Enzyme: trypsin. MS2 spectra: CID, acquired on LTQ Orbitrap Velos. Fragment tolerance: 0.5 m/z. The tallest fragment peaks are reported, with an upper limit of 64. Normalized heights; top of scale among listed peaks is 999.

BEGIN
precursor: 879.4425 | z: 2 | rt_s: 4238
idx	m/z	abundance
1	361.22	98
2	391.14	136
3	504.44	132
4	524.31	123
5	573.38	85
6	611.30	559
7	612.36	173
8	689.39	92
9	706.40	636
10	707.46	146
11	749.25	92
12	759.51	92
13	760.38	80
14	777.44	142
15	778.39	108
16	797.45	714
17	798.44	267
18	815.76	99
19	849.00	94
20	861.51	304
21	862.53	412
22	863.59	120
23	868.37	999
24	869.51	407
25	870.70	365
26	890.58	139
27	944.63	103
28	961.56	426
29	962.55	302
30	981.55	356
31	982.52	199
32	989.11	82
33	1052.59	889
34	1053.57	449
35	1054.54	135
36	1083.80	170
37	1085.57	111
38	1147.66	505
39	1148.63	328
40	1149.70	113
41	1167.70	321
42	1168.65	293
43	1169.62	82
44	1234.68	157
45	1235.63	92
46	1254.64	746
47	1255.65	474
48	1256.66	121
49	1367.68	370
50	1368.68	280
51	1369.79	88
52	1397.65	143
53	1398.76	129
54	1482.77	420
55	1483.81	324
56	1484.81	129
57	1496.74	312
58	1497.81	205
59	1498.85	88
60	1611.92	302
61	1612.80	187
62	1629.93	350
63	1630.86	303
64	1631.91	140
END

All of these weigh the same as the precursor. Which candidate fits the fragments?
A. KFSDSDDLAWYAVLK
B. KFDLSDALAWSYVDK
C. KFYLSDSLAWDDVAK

Option B: KFDLSDALAWSYVDK. Number of matched b and y ions: 5 for A, 25 for B and 4 for C.

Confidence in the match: near certain
Assigned peaks: {"361.22": "y3", "391.14": "b3", "504.44": "b4", "524.31": "y4", "573.38": "b5-H2O", "611.30": "y5", "612.36": "y5 M+1", "689.39": "b6-NH3", "706.40": "b6", "707.46": "b6 M+1", "759.51": "b7-H2O", "777.44": "b7", "797.45": "y6", "798.44": "y6 M+1", "815.76": "y14++", "868.37": "y7", "869.51": "y7 M+1", "890.58": "b8", "961.56": "b9", "962.55": "b9 M+1", "981.55": "y8", "982.52": "y8 M+1", "1052.59": "y9", "1053.57": "y9 M+1", "1147.66": "b10", "1148.63": "b10 M+1", "1167.70": "y10", "1168.65": "y10 M+1", "1234.68": "b11", "1235.63": "b11 M+1", "1254.64": "y11", "1255.65": "y11 M+1", "1367.68": "y12", "1368.68": "y12 M+1", "1397.65": "b12", "1398.76": "b12 M+1", "1482.77": "y13", "1483.81": "y13 M+1", "1496.74": "b13", "1497.81": "b13 M+1", "1611.92": "b14", "1629.93": "y14", "1630.86": "y14 M+1"}